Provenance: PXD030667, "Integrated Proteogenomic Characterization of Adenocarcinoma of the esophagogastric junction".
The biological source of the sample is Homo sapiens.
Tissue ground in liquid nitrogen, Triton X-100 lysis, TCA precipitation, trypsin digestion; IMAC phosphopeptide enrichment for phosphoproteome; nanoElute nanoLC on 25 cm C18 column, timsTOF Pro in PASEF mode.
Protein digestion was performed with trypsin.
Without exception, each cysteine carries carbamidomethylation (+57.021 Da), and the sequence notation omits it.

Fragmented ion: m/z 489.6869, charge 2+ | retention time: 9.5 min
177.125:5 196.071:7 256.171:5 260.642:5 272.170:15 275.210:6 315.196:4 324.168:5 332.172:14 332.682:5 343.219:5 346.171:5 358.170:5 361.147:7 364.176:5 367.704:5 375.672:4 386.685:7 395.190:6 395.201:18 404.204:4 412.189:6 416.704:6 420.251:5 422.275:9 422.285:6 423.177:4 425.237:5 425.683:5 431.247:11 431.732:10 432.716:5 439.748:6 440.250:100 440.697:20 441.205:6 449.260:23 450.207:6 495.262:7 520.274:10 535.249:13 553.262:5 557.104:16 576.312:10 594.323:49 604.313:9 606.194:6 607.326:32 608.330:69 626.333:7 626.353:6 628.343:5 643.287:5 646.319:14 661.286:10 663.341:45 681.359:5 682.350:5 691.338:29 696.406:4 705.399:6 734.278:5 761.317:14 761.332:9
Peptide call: GCS[Phospho]GDFKK
Conf.: high, 99%
Modifications: phosphorylation on S3 | Chemical formula: C37H60N11O16PS | Mass error: -8.7 ppm | Matched intensity: 27% | Backbone bonds with an ion: 4 of 7 | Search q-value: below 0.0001 | Taxon: Homo sapiens
Assignments: {"594.323": "y5+", "663.341": "y6-H3PO4+", "440.697": "precursor-H3PO4++", "557.104": "b5+", "761.317": "y6+", "332.172": "y6-H3PO4++", "520.274": "y4-NH3+", "576.312": "y5-H2O+", "422.275": "y3+", "606.194": "b6-H3PO4+", "412.189": "y7-H3PO4++", "275.210": "y2+", "260.642": "y4-NH3++"}